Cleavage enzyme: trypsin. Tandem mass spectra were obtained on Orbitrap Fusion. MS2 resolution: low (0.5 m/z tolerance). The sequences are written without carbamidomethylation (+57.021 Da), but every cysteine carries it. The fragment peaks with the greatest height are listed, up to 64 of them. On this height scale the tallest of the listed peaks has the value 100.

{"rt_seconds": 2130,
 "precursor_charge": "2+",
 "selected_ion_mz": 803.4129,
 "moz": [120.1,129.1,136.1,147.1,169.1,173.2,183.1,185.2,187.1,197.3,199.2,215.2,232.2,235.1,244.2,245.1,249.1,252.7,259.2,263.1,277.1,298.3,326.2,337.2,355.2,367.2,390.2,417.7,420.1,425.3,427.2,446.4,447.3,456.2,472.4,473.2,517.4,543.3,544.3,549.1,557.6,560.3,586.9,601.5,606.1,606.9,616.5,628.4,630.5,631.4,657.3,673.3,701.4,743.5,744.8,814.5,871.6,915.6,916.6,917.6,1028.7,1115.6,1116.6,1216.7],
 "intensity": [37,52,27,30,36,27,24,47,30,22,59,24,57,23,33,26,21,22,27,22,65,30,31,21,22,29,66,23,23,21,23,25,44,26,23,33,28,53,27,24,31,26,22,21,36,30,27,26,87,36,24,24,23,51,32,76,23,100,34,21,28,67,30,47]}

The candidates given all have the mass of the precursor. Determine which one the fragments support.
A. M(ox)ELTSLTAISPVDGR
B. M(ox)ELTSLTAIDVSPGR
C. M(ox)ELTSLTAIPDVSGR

Pick A, M(ox)ELTSLTAISPVDGR. Matched b and y fragment ions: 12 for A, 10 for B and 10 for C.

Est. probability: 99%
Identified fragments: 232.2 [y2], 446.4 [y4], 543.3 [y5], 630.5 [y6], 743.5 [y7], 814.5 [y8], 915.6 [y9], 1028.7 [y10], 1115.6 [y11], 1216.7 [y12], 277.1 [b2], 390.2 [b3], 215.2 [y2-NH3], 259.2 [b2-H2O], 473.2 [b4-H2O], 560.3 [b5-H2O], 673.3 [b6-H2O], 120.1 [a1], 249.1 [a2], 631.4 [y6 isotope], 916.6 [y9 isotope], 1116.6 [y11 isotope]